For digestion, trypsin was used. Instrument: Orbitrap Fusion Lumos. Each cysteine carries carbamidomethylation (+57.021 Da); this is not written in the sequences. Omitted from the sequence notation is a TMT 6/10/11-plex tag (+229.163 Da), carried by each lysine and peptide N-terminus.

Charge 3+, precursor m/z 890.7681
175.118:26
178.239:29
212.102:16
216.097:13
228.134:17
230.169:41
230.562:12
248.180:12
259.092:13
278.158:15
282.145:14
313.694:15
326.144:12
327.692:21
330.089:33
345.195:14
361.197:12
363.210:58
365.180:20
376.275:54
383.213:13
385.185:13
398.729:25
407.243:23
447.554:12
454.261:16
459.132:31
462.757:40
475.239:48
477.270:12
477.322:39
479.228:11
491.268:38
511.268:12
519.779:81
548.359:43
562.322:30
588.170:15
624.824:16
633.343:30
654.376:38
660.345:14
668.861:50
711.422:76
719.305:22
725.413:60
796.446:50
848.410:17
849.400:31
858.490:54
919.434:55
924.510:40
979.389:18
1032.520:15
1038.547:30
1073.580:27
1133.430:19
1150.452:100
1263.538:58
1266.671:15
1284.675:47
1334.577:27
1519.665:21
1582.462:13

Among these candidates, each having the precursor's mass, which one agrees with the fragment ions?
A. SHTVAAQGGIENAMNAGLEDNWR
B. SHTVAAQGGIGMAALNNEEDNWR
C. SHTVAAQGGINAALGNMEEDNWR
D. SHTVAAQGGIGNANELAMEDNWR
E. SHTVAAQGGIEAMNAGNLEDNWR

SHTVAAQGGINAALGNMEEDNWR, labeled C.

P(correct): 99%
Assigned peaks:
ion	m/z
y9	1150.452
b9(2+)	519.779
b5	725.413
y10	1263.538
b5(2+)	363.210
b12(2+)	668.861
b6	796.446
y3	475.239
whole tag	230.169
b7(2+)	462.757
b7	924.510
b4	654.376
b8(2+)	491.268
b11(2+)	633.343
b9	1038.547
y11	1334.577
y1	175.118
b6(2+)	398.729
y5	719.305
y13	1519.665
b4(2+)	327.692
y9-NH3	1133.430
y7	979.389
internal-IN	228.134
b2	454.261
b11-NH3(2+)	624.824
b3(2+)	278.158
b12-NH3(2+)	660.345
internal-EE	259.092
b9-NH3(2+)	511.268
y2	361.197